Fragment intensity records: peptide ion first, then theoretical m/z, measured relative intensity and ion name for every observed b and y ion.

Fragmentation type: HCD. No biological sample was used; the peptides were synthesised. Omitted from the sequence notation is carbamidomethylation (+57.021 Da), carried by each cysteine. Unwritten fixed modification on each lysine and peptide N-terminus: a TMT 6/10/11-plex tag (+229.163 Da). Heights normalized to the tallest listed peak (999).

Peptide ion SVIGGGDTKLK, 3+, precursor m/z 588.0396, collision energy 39
317.202 (I=390) = b1
376.276 (I=480) = y1
416.271 (I=470) = b2
423.812 (I=70) = y3^2
474.336 (I=999) = y4^2
489.360 (I=220) = y2
529.355 (I=280) = b3
560.361 (I=100) = y6^2
586.376 (I=90) = b4
617.382 (I=420) = y8^2
637.379 (I=110) = b9^2
643.398 (I=50) = b5
673.924 (I=340) = y9^2
693.922 (I=70) = b10^2
700.419 (I=40) = b6
723.458 (I=190) = y10^2
815.446 (I=390) = b7
846.618 (I=30) = y3
947.665 (I=30) = y4
1233.757 (I=110) = y8

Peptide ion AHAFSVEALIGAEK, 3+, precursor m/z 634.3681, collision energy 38
219.637 (I=20) = b2^2
255.155 (I=40) = b3^2
301.207 (I=20) = b1
328.690 (I=140) = b4^2
372.206 (I=420) = b5^2
376.276 (I=250) = y1
421.740 (I=110) = b6^2
438.266 (I=90) = b2
486.261 (I=999) = b7^2
505.318 (I=180) = y2
509.303 (I=130) = b3
521.780 (I=849) = b8^2
576.355 (I=180) = y3
578.322 (I=40) = b9^2
633.377 (I=889) = y4
656.372 (I=130) = b4
743.404 (I=90) = b5
746.461 (I=220) = y5
842.472 (I=40) = b6
859.545 (I=40) = y6
930.582 (I=20) = y7
971.515 (I=50) = b7
1042.552 (I=90) = b8
1059.625 (I=10) = y8
1155.636 (I=30) = b9

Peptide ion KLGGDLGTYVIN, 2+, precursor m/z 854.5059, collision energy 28
133.061 (I=20) = y1
246.145 (I=50) = y2
521.837 (I=20) = b6^2
550.347 (I=20) = b7^2
587.428 (I=20) = b1
600.871 (I=130) = b8^2
682.403 (I=490) = b9^2
731.937 (I=999) = b10^2
788.479 (I=509) = b11^2
929.582 (I=40) = b5
1042.666 (I=10) = b6
1200.735 (I=20) = b8
1363.799 (I=20) = b9
1462.867 (I=30) = b10

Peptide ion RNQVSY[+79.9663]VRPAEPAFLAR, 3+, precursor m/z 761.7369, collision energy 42
175.119 (I=999) = y1
193.639 (I=10) = b1^2
246.156 (I=120) = y2
250.661 (I=20) = b2^2
314.690 (I=90) = b3^2
337.703 (I=20) = y6^2
359.240 (I=70) = y3
364.224 (I=40) = b4^2
386.271 (I=160) = b1
407.740 (I=190) = b5^2
486.269 (I=20) = y9^2
500.314 (I=110) = b2
506.309 (I=60) = y4
529.255 (I=120) = b6^2
564.320 (I=30) = y10^2
577.346 (I=80) = y5
578.789 (I=30) = b7^2
613.854 (I=30) = y11^2
628.373 (I=60) = b3
656.840 (I=80) = b8^2
674.398 (I=769) = y6
740.885 (I=40) = b10^2
778.885 (I=60) = y13^2
803.441 (I=80) = y7
805.406 (I=120) = b11^2
814.473 (I=40) = b5
828.419 (I=50) = y14^2
853.932 (I=20) = b12^2
874.478 (I=100) = y8
889.451 (I=90) = b13^2
949.470 (I=140) = y16^2
962.985 (I=70) = b14^2
971.531 (I=659) = y9
1057.503 (I=20) = b6

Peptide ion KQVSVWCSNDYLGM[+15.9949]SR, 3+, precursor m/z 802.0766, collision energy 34
175.119 (I=152) = y1
262.151 (I=109) = y2
294.218 (I=65) = b1^2
358.247 (I=282) = b2^2
407.781 (I=391) = b3^2
451.297 (I=999) = b4^2
466.208 (I=87) = y4
500.831 (I=782) = b5^2
579.292 (I=65) = y5
587.428 (I=87) = b1
593.871 (I=348) = b6^2
673.886 (I=261) = b7^2
715.487 (I=65) = b2
717.402 (I=109) = b8^2
742.355 (I=130) = y6
774.424 (I=109) = b9^2
814.555 (I=87) = b3
831.937 (I=608) = b10^2
857.382 (I=22) = y7
901.587 (I=130) = b4
913.469 (I=109) = b11^2
970.011 (I=22) = b12^2
998.522 (I=43) = b13^2
1000.656 (I=130) = b5
1058.457 (I=87) = y9
1186.735 (I=43) = b6
1218.488 (I=43) = y10

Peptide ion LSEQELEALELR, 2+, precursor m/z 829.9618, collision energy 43
175.119 (I=979) = y1
288.203 (I=999) = y2
343.254 (I=490) = b1
417.246 (I=90) = y3
430.286 (I=270) = b2
530.330 (I=80) = y4
559.329 (I=320) = b3
601.367 (I=430) = y5
687.387 (I=320) = b4
730.409 (I=60) = y6
816.430 (I=729) = b5
843.493 (I=170) = y7
929.514 (I=190) = b6
972.536 (I=50) = y8
1058.557 (I=230) = b7
1100.595 (I=80) = y9
1129.594 (I=140) = b8
1242.678 (I=20) = b9
1316.669 (I=90) = y11
1484.805 (I=50) = b11

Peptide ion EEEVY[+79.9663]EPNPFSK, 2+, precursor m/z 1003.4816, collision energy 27
359.213 (I=340) = b1
376.276 (I=460) = y1
463.308 (I=400) = y2
488.255 (I=390) = b2
610.376 (I=50) = y3
617.298 (I=509) = b3
707.429 (I=999) = y4
716.366 (I=410) = b4
821.472 (I=50) = y5
918.525 (I=719) = y6
959.396 (I=270) = b5
1047.567 (I=140) = y7
1088.439 (I=639) = b6
1290.597 (I=170) = y8
1299.534 (I=450) = b8
1389.665 (I=110) = y9
1518.708 (I=30) = y10
1543.656 (I=50) = b10